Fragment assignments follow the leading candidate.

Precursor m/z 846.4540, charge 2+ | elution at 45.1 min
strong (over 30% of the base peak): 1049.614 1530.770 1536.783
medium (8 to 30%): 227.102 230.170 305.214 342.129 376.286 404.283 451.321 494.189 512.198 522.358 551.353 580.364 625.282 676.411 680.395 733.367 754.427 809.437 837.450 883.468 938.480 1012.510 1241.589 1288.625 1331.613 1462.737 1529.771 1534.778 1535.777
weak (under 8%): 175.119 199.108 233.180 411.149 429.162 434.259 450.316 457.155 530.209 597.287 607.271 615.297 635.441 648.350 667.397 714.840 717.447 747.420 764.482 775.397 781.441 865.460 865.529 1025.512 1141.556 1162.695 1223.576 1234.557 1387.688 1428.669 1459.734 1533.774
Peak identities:
  305.21 intact tag
  376.29 a1
  404.28 b1
  451.32 y1
  551.35 b2
  580.36 y2
  667.40 y3
  680.40 b3
  754.43 y4
  781.44 a4
  809.44 b4
  837.45 prec-H2O²⁺
  865.46 y5-H2O
  883.47 y5
  938.48 b5
  1012.51 y6
  1025.51 b6
  1141.56 y7
  1223.58 b8-H2O
  1241.59 b8
  1288.63 y8
Peptide: (tmtpro)-VFEEESSEK(tmtpro) (secure)
Formula: C62[13C]14H120N12[15N]4O26
Theoretical neutral mass: 1690.8911 Da
Mass error: +1.4 ppm
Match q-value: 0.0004
Organism: Mus musculus
Measured neutral mass: 1690.893 Da

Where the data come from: Sample species: Mus musculus. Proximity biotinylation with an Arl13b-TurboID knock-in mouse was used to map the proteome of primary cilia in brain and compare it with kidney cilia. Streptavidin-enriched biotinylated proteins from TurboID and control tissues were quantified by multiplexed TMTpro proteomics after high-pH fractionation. Recorded for this sample: extract: streptavidin-enriched biotinylated proteins; fraction: fraction 1. Digest: trypsin. Fragmentation was carried out by HCD.